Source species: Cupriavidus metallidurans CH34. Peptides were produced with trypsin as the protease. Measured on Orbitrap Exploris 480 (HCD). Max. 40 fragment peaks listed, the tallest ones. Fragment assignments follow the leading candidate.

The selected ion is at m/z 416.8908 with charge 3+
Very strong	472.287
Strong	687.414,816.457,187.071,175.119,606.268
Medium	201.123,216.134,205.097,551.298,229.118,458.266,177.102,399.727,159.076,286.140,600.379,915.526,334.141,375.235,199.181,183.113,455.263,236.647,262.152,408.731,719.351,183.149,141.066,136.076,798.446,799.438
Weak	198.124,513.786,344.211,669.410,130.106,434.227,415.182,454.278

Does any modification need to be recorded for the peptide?
Nope.

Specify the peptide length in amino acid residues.
Residue count: 11.

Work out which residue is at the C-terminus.
Arginine, written R.

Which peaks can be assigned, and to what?
175.119: y1+ +R; 262.152: y2+ +S; 375.235: y3+ +L; 472.287: y4+ +P; 236.647: y4++; 600.379: y5+ +K; 687.414: y6+ +S; 344.211: y6++; 816.457: y7+ +E; 408.731: y7++; 915.526: y8+ +V; 458.266: y8++; 551.298: y10++ +GE; 205.097: b2+ +FG; 334.141: b3+ +E; 454.278: y4-H2O+; 455.263: y4-NH3+; 669.410: y6-H2O+; 798.446: y7-H2O+; 799.438: y7-NH3+; 399.727: y7-H2O++; 513.786: y9-H2O++; 177.102: a2+; 159.076: internal-GE-CO; 183.113: internal-LS-H2O; 187.071: internal-GE; 198.124: internal-SK-H2O; 201.123: internal-LS; 216.134: internal-SK; 229.118: internal-EV; 286.140: internal-GEV; 415.182: internal-GEVE

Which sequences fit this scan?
{"FGEVESKPLSR": "99%"}

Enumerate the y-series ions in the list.
y1, y2, y3, y4, y5, y6, y7, y8 and y10.

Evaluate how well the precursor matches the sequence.
Computed m/z 416.8909, giving -0.3 ppm error.

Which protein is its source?
Acetyltransferase component of pyruvate dehydrogenase complex (aceF, Q1LP43), residues 325 to 335.